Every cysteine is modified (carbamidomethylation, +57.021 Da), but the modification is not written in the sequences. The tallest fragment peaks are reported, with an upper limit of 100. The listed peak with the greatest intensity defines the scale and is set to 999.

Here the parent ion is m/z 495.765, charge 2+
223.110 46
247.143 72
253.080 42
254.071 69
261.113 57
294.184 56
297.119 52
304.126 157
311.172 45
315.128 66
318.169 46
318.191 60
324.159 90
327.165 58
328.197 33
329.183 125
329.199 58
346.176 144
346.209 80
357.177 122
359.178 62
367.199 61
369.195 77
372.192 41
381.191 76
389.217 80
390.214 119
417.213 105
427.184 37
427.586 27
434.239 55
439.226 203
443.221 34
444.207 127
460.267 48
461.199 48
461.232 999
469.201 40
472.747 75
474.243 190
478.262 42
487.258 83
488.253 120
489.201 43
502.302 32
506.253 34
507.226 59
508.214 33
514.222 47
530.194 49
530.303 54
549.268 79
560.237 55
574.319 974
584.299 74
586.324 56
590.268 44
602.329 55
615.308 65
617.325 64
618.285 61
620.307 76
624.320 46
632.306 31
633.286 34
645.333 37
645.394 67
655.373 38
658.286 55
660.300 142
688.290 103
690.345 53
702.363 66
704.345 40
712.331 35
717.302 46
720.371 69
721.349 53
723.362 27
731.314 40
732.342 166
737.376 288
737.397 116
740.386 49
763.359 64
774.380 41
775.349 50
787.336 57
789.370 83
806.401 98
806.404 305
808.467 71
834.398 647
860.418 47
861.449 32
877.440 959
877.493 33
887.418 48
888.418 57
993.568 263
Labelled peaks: 346.209 = y3 +QAK; 461.232 = y4 +D; 574.319 = y5 +I; 737.376 = y6 +Y; 369.195 = y6++; 806.404 = y7 +S[Dehydrated]; 877.440 = y8 +A; 439.226 = y8++; 417.213 = b4; 530.303 = b5 +I; 645.333 = b6 +D; 328.197 = y3-H2O; 329.183 = y3-NH3; 443.221 = y4-H2O; 444.207 = y4-NH3; 789.370 = y7-NH3; 860.418 = y8-NH3; 389.217 = a4; 502.302 = a5; 617.325 = a6; 487.258 = precursor-NH3++; 315.128 = int DQA; 346.176 = int S[Dehydrated]YI; 357.177 = int IDQ
Best candidate: LAS[Dehydrated]YIDQAK (confidence 90%)
Modified residues: dehydration on S3; Formula: C45H71N11O14; Monoisotopic mass: 989.5182 Da; Measured neutral mass: 989.515 Da; Stretches of unproven order: Q7-K9

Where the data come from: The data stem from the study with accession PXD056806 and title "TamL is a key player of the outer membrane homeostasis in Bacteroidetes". Source species: Flavobacterium johnsoniae. Experimental condition: medium: CYE medium. Proteins were proteolysed with trypsin. The instrument in this experiment was timsTOF Pro.